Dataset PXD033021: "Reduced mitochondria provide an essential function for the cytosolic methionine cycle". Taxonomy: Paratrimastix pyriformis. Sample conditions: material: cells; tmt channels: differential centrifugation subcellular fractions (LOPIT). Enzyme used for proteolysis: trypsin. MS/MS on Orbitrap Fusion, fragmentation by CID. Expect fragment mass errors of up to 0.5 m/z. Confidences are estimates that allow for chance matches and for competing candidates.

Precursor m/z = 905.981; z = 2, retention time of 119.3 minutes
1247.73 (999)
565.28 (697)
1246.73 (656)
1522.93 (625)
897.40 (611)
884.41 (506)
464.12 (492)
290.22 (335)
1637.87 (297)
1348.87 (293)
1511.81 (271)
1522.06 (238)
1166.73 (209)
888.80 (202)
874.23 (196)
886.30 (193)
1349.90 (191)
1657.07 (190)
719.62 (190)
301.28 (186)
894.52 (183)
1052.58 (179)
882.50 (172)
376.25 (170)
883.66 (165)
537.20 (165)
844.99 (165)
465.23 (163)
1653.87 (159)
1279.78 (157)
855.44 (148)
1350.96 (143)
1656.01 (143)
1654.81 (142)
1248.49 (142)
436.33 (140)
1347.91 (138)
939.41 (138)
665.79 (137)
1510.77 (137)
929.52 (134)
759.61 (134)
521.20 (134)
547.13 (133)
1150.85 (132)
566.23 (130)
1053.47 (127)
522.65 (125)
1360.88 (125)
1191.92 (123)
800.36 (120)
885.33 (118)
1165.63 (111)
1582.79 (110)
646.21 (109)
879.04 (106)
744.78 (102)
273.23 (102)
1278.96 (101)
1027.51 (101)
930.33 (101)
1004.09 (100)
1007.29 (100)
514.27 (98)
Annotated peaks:
- y(2) +DR, 290.22
- y(6), 646.21
- y(7) +L, 759.61
- y(9) +GL, 929.52
- y(12) +PGY, 1246.73
- y(13) +T, 1347.91
- y(14) +Y, 1510.77
- b(1) +(tmt)-A, 301.28
- b(2) +Y, 464.12
- b(3) +T, 565.28
- b(5) +PG, 719.62
- b(6) +Y, 882.50
- b(7) +G, 939.41
- b(8) +L, 1052.58
- b(9) +L, 1165.63
- b(10) +L, 1278.96
- b(13) +AGD, 1522.06
- y(8)-NH3, 855.44
- a(1), 273.23
- a(2), 436.33
- a(3), 537.20
- y(10)++ or b(3)-H2O, 547.13
- precursor-H2O++, 897.40
- b(2) 13C, 465.23
- b(3) 13C, 566.23
- y(9) 13C, 930.33
- b(8) 13C, 1053.47
Candidates, best first:
1) (tmt)-AYTPGYGLLLAGDDR	99%
Modifications: a TMT 6/10/11-plex tag on the N-terminus | Formula: C79[13C]4H128N19[15N]O25 | Theoretical neutral mass: 1809.9464 Da | Peptide ends: one end was not made by the enzyme